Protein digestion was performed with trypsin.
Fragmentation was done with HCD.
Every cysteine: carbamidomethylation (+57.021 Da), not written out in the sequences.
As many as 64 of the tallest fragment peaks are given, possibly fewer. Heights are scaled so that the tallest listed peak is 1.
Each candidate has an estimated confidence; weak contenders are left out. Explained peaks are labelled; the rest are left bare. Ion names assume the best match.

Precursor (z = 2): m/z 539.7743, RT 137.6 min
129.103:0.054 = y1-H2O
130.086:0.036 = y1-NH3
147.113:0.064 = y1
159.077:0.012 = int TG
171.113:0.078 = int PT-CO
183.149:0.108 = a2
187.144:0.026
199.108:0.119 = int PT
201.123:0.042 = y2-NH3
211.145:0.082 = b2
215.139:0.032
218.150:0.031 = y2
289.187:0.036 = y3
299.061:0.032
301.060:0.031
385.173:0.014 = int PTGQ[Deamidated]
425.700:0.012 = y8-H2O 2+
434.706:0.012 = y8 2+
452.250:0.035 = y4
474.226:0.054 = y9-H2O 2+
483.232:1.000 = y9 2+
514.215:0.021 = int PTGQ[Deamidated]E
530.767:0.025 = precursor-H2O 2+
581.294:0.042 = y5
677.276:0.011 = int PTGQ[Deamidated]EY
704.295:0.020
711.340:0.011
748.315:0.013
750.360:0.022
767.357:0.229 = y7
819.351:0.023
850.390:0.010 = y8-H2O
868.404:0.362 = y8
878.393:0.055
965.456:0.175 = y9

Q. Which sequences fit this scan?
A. IPTGQ[Deamidated]EYAAK
Certainty: firm

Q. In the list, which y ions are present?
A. y1, y2, y3, y4, y5, y7, y8 and y9.

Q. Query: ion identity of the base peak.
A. The peak at m/z 483.232 belongs to y9 2+, i.e. the last 9 residues (PTGQEYAAK), charge 2+.